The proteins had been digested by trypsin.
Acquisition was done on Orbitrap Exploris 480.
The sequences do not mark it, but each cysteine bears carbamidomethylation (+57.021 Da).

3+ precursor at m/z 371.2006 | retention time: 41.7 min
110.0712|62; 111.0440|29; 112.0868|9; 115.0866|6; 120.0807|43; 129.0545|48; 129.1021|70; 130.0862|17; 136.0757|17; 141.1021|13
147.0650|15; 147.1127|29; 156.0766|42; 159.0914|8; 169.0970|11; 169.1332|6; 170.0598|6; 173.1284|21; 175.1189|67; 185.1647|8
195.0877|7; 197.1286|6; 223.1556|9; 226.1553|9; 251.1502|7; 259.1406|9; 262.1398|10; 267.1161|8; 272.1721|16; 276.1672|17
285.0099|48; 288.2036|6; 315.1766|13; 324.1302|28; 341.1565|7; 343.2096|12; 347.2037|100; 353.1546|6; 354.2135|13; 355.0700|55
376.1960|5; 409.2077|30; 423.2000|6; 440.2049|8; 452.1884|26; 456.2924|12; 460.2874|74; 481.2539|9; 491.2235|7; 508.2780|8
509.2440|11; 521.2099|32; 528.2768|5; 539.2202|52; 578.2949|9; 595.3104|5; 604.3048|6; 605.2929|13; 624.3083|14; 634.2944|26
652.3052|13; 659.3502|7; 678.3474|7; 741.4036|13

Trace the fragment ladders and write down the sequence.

For the precursor at m/z 371.2006 in charge state 3+, the neutral mass is 1110.580 Da.

y-ion ladder, read starting at the C-terminus, from H2O plus a proton (19.018):
y1 175.1189: +156.1011 = R
y2 276.1672: +101.0483 = T
y3 347.2037: +71.0365 = A
y4 460.2874: +113.0837 = L/I
The last y ion falls 651.30 short of MH+, which corresponds to an unresolved gap

b series (read from the N-terminus; start 1.007, a proton):
b? 324.1302: +323.1229 = possibly H + W (order not shown)
b? 452.1884: +128.0582 = Q
b? 539.2202: +87.0318 = S
b? 652.3052: +113.0850 = L/I

These singly charged ions give only part of the sequence: [gap 323.1229]QSLLATR. Any L could be I.

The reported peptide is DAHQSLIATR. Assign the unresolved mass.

323.1229 = DAH (calculated 323.123)
Its calculated mass is 1110.578 Da, and the precursor gives 1110.580.

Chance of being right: 99%
Ion assignments: 347.2037 -> y(3), 460.2874 -> y(4), 175.1189 -> y(1), 110.0712 -> immonium H, 539.2202 -> b(5), 521.2099 -> b(5)-18, 324.1302 -> b(3), 634.2944 -> b(6)-18, 452.1884 -> b(4), 276.1672 -> y(2), 624.3083 -> a(6), 652.3052 -> b(6), 259.1406 -> y(2)-17, 112.0868 -> immonium R-17, 353.1546 -> internal HQS